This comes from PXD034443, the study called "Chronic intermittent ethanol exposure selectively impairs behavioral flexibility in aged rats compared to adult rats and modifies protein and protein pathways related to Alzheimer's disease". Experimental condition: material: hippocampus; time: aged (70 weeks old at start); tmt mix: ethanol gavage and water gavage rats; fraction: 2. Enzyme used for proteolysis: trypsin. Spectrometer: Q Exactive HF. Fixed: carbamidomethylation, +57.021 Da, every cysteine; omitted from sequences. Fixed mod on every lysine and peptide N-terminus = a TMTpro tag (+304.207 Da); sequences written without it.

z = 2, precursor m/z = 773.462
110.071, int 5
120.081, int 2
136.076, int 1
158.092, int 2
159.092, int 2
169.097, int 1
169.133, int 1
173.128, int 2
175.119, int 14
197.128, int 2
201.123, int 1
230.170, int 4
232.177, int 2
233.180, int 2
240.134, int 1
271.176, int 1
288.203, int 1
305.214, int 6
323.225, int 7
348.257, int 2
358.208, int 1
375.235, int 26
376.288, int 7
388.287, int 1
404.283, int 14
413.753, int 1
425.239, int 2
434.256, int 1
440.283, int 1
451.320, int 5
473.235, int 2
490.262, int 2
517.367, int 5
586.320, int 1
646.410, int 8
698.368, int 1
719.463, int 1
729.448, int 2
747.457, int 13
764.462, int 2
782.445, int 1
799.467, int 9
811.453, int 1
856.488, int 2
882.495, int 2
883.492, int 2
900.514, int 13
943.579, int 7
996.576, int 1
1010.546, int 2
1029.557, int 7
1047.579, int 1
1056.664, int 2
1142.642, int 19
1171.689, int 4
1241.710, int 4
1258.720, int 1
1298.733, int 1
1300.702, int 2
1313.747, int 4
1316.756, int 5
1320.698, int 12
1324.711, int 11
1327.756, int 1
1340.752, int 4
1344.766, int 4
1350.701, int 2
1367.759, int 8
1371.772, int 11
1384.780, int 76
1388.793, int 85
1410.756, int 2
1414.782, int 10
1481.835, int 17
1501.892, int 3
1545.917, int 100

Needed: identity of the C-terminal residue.
It is arginine (R).

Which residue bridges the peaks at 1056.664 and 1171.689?
The residue mass of aspartate (D) is 115.027, which matches the gap of 115.025.

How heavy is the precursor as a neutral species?
A neutral mass of 1544.909 Da follows from (m/z − 1.00728) × 2.

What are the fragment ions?
175.119 y1 +R, 288.203 y2 +I, 375.235 y3 +S, 490.262 y4 +D, 799.467 y7 +PVI, 900.514 y8 +T, 1029.557 y9 +E, 1142.642 y10 +L, 404.283 b1 +V, 517.367 b2 +L, 646.410 b3 +E, 747.457 b4 +T, 943.579 b6 +PV, 1056.664 b7 +I, 1171.689 b8 +D, 1258.720 b9 +S, 158.092 y1-17, 271.176 y2-17, 358.208 y3-17, 473.235 y4-17, 586.320 y5-17, 782.445 y7-17, 883.492 y8-17, 729.448 b4-18, 376.288 a1, 719.463 a4, 764.462 precursor-18^2, 1545.917 precursor, 425.239 int. PVID, 305.214 whole tag

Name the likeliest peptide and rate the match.
VLETPVIDSIR, 0.99

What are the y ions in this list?
y1, y2, y3, y4, y7, y8, y9 and y10.

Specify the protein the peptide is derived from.
Transmembrane protein 94 (Tmem94, A0A8I6AA40), residues 299 to 309.

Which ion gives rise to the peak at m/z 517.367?
The peak at m/z 517.367 belongs to b2, i.e. the first 2 residues (VL), charge 1+.